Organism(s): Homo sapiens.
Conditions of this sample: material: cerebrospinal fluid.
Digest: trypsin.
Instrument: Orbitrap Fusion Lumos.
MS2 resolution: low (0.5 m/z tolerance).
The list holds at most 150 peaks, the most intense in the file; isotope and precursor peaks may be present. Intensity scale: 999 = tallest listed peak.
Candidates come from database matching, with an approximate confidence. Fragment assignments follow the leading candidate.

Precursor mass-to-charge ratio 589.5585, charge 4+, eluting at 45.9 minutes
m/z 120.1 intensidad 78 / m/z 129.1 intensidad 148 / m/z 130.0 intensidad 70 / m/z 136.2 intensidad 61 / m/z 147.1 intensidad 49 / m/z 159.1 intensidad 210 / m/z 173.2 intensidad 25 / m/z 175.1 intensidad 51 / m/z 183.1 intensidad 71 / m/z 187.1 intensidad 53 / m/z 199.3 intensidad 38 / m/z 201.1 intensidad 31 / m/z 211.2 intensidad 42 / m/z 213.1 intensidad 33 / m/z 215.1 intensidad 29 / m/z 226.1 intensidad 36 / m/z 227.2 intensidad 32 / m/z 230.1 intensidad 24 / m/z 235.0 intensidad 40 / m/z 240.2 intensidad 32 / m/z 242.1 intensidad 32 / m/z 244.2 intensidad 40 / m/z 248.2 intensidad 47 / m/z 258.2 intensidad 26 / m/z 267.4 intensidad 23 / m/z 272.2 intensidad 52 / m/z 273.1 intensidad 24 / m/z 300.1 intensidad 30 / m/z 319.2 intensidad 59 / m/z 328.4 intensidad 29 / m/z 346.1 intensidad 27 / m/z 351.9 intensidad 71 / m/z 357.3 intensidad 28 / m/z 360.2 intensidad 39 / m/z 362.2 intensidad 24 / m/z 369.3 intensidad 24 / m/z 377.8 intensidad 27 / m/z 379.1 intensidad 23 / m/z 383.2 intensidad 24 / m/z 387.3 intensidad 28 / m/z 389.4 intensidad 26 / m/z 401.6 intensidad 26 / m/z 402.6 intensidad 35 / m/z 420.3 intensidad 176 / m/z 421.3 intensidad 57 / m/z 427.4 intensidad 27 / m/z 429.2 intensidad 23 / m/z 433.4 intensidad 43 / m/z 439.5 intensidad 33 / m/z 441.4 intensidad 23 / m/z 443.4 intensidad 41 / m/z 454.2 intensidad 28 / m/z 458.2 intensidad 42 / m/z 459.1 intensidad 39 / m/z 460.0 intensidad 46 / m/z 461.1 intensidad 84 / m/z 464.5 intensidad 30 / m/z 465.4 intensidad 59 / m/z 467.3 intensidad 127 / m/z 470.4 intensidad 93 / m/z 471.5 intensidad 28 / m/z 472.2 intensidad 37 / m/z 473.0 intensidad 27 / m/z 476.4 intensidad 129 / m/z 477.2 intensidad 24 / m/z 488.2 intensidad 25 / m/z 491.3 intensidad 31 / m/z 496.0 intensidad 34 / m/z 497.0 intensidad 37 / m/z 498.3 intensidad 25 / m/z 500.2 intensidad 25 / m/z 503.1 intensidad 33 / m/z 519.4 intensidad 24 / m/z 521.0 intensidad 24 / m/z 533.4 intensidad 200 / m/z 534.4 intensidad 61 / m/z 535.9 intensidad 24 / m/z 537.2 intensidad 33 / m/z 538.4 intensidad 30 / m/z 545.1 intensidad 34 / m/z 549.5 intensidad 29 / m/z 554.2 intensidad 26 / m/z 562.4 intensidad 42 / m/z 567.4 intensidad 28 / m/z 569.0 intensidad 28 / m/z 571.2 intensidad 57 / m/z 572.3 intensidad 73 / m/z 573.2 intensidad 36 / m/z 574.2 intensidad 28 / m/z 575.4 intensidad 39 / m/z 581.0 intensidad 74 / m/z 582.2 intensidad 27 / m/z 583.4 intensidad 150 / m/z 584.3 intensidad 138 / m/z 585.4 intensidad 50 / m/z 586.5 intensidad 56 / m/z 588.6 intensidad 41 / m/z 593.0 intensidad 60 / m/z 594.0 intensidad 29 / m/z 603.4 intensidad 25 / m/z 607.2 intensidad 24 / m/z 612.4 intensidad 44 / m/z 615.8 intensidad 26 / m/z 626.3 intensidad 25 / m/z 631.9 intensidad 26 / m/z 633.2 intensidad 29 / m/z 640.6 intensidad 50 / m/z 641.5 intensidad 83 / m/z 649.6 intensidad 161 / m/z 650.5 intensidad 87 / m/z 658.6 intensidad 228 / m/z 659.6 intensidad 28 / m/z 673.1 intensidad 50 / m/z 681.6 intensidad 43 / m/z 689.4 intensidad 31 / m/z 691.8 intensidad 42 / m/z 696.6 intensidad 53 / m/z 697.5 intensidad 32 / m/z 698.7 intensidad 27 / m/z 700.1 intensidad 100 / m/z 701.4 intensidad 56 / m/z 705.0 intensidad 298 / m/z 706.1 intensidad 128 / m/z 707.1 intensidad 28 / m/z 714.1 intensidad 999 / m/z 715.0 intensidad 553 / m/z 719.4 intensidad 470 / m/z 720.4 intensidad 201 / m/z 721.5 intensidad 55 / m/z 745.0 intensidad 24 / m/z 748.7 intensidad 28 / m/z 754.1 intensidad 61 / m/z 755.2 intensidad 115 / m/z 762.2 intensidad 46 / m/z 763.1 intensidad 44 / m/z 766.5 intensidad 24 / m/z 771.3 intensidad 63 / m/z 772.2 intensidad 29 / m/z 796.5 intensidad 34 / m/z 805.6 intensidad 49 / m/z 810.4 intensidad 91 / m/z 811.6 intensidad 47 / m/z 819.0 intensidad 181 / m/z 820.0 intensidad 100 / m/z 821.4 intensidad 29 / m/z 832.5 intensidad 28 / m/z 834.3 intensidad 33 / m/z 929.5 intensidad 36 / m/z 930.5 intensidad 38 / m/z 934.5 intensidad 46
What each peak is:
147.1	y1 +K
248.2	y2 +T
319.2	y3 +A
420.3	y4 +T
533.4	y5 +I
719.4	y6 +W
832.5	y7 +L
929.5	y8 +P
700.1	y17+++
519.4	b4
649.6	b10++
714.1	b11++ +Q
476.4	b11+++
819.0	b13++ +PL
129.1	y1-H2O
705.0	b11-H2O++
810.4	b13-NH3++ or b13-H2O++
120.1	Imm-F
159.1	Imm-W
421.3	y4 M+1
534.4	y5 M+1
720.4	y6 M+1
Possible sequences:
  EKFNHRWWGGQPLWITATK: 99%
Modified residues: none; Chemical formula: C112H159N31O26; Theoretical neutral mass: 2354.2073 Da; Bond coverage: 11 of 18; Protein match: Autotaxin (ENPP2, Q13822); Observed mass: 2354.205 Da; Residues whose order the peaks leave open: E1-K2, F3-N4, H5-G10